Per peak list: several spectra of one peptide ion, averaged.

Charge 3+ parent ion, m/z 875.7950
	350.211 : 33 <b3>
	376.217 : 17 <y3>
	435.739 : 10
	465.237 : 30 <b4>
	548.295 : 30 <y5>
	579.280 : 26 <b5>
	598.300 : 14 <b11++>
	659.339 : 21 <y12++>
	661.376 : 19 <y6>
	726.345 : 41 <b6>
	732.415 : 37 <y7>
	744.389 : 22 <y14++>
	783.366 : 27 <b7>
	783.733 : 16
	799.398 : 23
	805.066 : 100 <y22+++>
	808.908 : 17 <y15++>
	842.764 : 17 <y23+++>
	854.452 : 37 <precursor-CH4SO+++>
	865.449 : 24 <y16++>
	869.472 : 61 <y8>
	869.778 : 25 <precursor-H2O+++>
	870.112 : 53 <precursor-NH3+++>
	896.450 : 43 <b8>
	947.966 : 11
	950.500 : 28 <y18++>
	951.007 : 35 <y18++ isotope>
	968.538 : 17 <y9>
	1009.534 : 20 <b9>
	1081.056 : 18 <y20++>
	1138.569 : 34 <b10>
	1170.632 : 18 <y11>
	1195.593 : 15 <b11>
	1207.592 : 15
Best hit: VIHDNFGIIEGLM[+15.9949]TTVHAITATQK, confident, 99%
Mods: oxidation on M13
Chemical formula: C116H189N31O36S
Intensity explained: 92%
Bond coverage: 19 of 23
Taxon: Zea mays
Residues the ladder does not order: T20-A21, T22-K24

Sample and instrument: Biological source: Zea mays. Dissociation method: CID.